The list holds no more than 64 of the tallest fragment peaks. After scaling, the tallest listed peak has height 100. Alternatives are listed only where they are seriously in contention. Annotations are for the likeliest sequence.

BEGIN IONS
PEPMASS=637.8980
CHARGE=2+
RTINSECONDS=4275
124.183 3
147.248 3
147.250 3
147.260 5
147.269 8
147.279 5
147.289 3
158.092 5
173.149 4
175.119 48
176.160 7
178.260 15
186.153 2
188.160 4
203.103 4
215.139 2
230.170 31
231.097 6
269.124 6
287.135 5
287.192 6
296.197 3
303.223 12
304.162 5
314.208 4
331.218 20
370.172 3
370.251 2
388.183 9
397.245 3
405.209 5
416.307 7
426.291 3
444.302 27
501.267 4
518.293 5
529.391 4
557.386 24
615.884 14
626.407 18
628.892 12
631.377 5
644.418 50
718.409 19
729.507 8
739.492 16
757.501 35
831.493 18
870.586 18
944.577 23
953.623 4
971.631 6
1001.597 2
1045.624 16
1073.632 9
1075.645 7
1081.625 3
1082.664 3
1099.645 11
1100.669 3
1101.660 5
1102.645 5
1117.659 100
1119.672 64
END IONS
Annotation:
- y1, 175.119
- y2, 304.162
- y3, 405.209
- y4, 518.293
- y5, 631.377
- y6, 718.409
- y7, 831.493
- y8, 944.577
- b1, 331.218
- b2, 444.302
- b3, 557.386
- b4, 644.418
- b5, 757.501
- b6, 870.586
- b7, 971.631
- b8, 1100.669
- y1-NH3, 158.092
- y2-NH3, 287.135
- y3-NH3, 388.183
- y4-NH3, 501.267
- b2-H2O, 426.291
- b4-H2O, 626.407
- b5-H2O, 739.492
- b7-H2O, 953.623
- b8-H2O, 1082.664
- a1, 303.223
- a2, 416.307
- a3, 529.391
- a5, 729.507
- precursor-H2O++, 628.892
- internal TE-CO, 203.103
- internal LT, 215.139
- internal TE, 231.097
- internal LIS-H2O, 296.197
- internal LIS, 314.208
- cleaved tag, 230.170
Suggested sequence: [TMT6plex]-TLISILTER (99%)
Precursor error: +0.5 ppm | Explained intensity: 60% | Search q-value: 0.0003 | Observed mass: 1273.781 Da

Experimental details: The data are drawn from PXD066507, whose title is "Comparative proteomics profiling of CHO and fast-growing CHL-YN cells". The sample was sourced from Cricetulus griseus. Recorded for this sample: tmt channels: CHO-K1-IgG cells, CHL-YN-IgG cells, lung tissue (triplicates); fraction: 23. The enzyme used for digestion was trypsin. Fragmentation by HCD; spectra measured on Orbitrap Fusion Lumos.